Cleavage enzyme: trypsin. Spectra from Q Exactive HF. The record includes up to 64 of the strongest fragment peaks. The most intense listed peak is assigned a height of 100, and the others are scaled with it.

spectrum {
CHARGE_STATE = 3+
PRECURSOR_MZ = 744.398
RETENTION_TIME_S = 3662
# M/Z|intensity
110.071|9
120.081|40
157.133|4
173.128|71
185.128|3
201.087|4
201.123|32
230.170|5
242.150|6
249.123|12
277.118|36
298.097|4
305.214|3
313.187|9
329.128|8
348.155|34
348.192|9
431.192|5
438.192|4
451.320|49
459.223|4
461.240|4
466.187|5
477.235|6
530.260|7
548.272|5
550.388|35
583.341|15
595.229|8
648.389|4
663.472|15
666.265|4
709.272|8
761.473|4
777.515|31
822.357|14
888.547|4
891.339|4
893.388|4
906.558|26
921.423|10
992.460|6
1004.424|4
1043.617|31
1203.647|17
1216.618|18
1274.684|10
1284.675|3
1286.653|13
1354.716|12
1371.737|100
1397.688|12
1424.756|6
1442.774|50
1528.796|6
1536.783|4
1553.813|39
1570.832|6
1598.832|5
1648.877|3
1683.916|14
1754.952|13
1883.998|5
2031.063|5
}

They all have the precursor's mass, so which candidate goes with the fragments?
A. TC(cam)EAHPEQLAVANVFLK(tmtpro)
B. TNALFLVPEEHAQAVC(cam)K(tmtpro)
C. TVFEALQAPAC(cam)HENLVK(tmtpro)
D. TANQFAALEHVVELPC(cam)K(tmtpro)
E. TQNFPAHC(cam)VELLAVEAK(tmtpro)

Result: C, TVFEALQAPAC(cam)HENLVK(tmtpro).

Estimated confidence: near certain, 99%
Explained peaks:
451.320	y1+
550.388	y2+
663.472	y3+
777.515	y4+
906.558	y5+
1043.617	y6+
1203.647	y7+
1274.684	y8+
1371.737	y9+
1442.774	y10+
1570.832	y11+
1683.916	y12+
1754.952	y13+
1883.998	y14+
2031.063	y15+
201.123	b2+
348.192	b3+
477.235	b4+
548.272	b5+
888.547	y5-H2O+
1354.716	y9-NH3+
1424.756	y10-H2O+
1553.813	y11-NH3+
459.223	b4-H2O+
530.260	b5-H2O+
173.128	a2+
157.133	internal AL-CO
185.128	internal AL
201.087	internal EA
242.150	internal LQ
249.123	internal FE-CO
277.118	internal FE
298.097	internal C(cam)H
313.187	internal ALQ
329.128	internal PAC(cam)
348.155	internal FEA
461.240	internal FEAL
466.187	internal PAC(cam)H
595.229	internal PAC(cam)HE
709.272	internal PAC(cam)HEN
110.071	imm H
120.081	imm F
305.214	intact tag